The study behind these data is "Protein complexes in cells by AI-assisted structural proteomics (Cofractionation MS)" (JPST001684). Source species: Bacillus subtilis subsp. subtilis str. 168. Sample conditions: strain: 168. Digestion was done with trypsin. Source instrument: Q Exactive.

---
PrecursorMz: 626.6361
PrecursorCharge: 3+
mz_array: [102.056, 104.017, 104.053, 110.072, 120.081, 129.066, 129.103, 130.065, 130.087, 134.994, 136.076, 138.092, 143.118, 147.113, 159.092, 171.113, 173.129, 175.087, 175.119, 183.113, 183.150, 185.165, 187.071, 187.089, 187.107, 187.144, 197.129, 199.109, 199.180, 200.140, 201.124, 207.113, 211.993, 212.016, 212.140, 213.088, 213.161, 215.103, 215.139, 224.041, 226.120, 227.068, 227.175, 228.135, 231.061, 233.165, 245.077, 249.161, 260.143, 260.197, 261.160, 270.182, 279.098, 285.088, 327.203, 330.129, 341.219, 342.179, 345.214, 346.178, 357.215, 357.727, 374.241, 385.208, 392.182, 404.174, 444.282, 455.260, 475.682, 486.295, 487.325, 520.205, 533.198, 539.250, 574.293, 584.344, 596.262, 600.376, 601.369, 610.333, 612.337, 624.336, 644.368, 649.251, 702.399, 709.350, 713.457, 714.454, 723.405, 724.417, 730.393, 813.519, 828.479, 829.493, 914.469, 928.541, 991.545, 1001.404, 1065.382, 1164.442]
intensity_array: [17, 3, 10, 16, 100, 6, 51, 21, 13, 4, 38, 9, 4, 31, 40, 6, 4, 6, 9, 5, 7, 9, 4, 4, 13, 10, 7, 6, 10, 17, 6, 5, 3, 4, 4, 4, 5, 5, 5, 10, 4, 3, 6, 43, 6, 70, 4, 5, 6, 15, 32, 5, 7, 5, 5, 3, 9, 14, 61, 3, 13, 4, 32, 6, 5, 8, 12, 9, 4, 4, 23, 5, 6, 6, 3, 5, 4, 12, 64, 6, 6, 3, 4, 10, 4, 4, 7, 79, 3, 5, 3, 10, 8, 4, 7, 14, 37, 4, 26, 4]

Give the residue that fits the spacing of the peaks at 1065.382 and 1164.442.
A difference of 99.060 is observed; it matches valine (V), residue mass 99.068.

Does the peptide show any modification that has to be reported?
Yes, it bears oxidation on M1.

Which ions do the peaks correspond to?
102.056 is immonium E; 104.053 is immonium M; 129.103 is y1-H2O+; 130.087 is y1-NH3+; 147.113 is y1+; 159.092 is immonium W; 212.140 is b2-CH4SO+; 260.197 is y2+; 327.203 is internal VIN; 330.129 is internal DDV; 341.219 is internal INI; 342.179 is internal NIN; 357.215 is y3-NH3+; 357.727 is y6++; 374.241 is y3+; 455.260 is internal ININ; 475.682 is b7++; 487.325 is y4+; 520.205 is b4+; 533.198 is b8++; 584.344 is y5-NH3+; 601.369 is y5+; 649.251 is b5+; 714.454 is y6+; 813.519 is y7+; 928.541 is y8+; 1065.382 is b8+; 1164.442 is b9+

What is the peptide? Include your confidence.
M(ox)KEDEWDDVININLK (confident, 99%)